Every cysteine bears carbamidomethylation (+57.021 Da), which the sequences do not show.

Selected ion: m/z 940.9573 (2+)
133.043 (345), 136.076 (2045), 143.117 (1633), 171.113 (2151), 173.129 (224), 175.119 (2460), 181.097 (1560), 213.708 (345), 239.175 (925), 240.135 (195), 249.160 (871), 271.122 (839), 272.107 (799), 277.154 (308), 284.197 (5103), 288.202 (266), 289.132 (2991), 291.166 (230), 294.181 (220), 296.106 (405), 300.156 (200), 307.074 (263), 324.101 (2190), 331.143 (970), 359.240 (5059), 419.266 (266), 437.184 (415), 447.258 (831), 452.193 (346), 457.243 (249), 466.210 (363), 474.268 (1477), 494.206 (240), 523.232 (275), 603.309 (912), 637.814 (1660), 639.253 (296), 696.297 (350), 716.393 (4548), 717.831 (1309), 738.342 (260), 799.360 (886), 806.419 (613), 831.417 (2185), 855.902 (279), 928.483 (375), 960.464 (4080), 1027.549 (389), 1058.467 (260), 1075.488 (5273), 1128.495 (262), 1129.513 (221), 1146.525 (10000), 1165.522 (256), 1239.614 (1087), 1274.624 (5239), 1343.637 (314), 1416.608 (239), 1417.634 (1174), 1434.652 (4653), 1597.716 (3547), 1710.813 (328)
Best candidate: GIVYCKAEEDLEDALR
Estimated probability: 99%
PTMs: only the fixed ones | Chemical formula: C80H129N21O29S | Mass error: +0.8 ppm | Matched intensity: 33% | Cleavages seen: 9 of 15 | Protein match: CBS domain-containing protein (SAMN04488557_2275, A0A1I7NHZ4) | Protein positions: 75-90 | Order not shown by the fragments: G1-I2, V3-E8
Matched peaks:
133.043 (345) = imm. C(cam), 136.076 (2045) = imm. Y, 143.117 (1633) = a2, 171.113 (2151) = b2, 173.129 (224) = ?, 175.119 (2460) = y1, 181.097 (1560) = ?, 213.708 (345) = ?, 239.175 (925) = ?, 240.135 (195) = ?, 249.160 (871) = ?, 271.122 (839) = ?, 272.107 (799) = ?, 277.154 (308) = ?, 284.197 (5103) = ?, 288.202 (266) = y2, 289.132 (2991) = ?, 291.166 (230) = ?, 294.181 (220) = ?, 296.106 (405) = ?, 300.156 (200) = DAL internal, 307.074 (263) = ?, 324.101 (2190) = ?, 331.143 (970) = ?, 359.240 (5059) = y3, 419.266 (266) = ?, 437.184 (415) = ?, 447.258 (831) = ?, 452.193 (346) = YCK internal, 457.243 (249) = y4-NH3, 466.210 (363) = ?, 474.268 (1477) = y4, 494.206 (240) = ?, 523.232 (275) = YCKA internal, 603.309 (912) = y5, 637.814 (1660) = ?, 639.253 (296) = ?, 696.297 (350) = ?, 716.393 (4548) = y6, 717.831 (1309) = ?, 738.342 (260) = ?, 799.360 (886) = ?, 806.419 (613) = ?, 831.417 (2185) = y7, 855.902 (279) = y14 2+, 928.483 (375) = ?, 960.464 (4080) = y8, 1027.549 (389) = ?, 1058.467 (260) = ?, 1075.488 (5273) = ?, 1128.495 (262) = ?, 1129.513 (221) = ?, 1146.525 (10000) = ?, 1165.522 (256) = b10, 1239.614 (1087) = ?, 1274.624 (5239) = ?, 1343.637 (314) = ?, 1416.608 (239) = ?, 1417.634 (1174) = ?, 1434.652 (4653) = ?, 1597.716 (3547) = ?, 1710.813 (328) = y14

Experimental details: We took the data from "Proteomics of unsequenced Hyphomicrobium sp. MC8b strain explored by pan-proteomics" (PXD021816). Sample: Hyphomicrobium sp. MC8b. Experimental condition: strain: MC8b; material: cells; medium: mineral minimal medium; time: exponential phase; genome: PRJEB40967. Proteins were subjected to digestion with trypsin. The experiment used Q Exactive HF as its mass spectrometer.